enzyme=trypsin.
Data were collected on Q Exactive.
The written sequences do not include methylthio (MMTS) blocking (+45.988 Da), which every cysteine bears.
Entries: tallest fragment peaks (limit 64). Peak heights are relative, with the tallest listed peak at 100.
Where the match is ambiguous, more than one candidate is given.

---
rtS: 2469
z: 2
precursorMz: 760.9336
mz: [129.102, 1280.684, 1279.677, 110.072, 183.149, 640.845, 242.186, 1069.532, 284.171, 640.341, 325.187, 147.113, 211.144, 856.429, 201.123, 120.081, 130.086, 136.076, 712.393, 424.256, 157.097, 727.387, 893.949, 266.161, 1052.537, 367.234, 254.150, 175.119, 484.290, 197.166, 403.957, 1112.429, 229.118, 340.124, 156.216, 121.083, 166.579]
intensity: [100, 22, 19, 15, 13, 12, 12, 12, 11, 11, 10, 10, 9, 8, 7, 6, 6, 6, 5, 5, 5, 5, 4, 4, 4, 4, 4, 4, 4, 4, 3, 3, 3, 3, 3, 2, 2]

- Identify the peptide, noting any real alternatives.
  1) IKPLNVEGWSIHK (0.99)

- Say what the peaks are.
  {"147.11": "y(1)", "284.17": "y(2)", "484.29": "y(4)", "727.39": "y(6)", "856.43": "y(7)", "1069.53": "y(9)", "1279.68": "y(11)", "640.34": "y(11)++", "242.19": "b(2)", "129.10": "y(1)-H2O", "130.09": "y(1)-NH3", "266.16": "y(2)-H2O", "325.19": "PLN internal", "424.26": "PLNV internal", "110.07": "H immonium", "640.85": "y(11)++ iso1", "1280.68": "y(11) iso1"}

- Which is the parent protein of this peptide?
  Troponin T isoform X4 (LOC103514096, A0A3Q0J8A6), residues 181 to 193 (other genes whose proteins hold it: 2).

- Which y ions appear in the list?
  y1, y2, y4, y6, y7, y9 and y11.